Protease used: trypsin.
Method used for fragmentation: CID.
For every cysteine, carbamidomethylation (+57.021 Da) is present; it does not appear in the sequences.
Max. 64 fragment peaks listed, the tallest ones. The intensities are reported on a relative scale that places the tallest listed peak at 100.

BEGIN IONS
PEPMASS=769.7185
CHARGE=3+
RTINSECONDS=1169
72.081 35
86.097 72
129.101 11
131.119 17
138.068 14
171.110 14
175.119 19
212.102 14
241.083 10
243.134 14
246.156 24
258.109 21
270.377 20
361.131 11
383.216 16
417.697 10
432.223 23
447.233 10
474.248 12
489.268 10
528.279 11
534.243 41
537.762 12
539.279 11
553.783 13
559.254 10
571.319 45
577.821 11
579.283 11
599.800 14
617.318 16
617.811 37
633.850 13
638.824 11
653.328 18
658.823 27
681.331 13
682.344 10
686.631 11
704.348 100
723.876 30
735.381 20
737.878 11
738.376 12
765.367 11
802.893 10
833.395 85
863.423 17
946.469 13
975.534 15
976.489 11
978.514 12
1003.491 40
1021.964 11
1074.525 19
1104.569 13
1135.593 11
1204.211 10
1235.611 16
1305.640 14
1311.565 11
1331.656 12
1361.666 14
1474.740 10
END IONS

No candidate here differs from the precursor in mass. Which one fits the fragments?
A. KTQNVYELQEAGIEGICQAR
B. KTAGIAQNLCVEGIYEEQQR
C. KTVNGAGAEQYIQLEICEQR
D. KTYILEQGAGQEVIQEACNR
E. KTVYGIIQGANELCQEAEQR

(A)
b and y ions matched to peaks: 19 for A, 1 for B, 4 for C, 1 for D and 2 for E.

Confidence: 0.99
What each peak is:
704.348  y6
833.395  y7
86.097  immonium L/I
571.319  b5
534.243  y4
1003.491  y9
72.081  immonium V
246.156  y2
432.223  b7(2+)
258.109  int(QE)
175.119  y1
1074.525  y10
863.423  b7
617.318  b10(2+)
171.110  int(GI)
1361.666  b12
243.134  int(EL)
946.469  y8
1104.569  b9
681.331  b12(2+)
537.762  y10(2+)
1331.656  y12
738.376  b13(2+) isotope
737.878  b13(2+)
1474.740  b13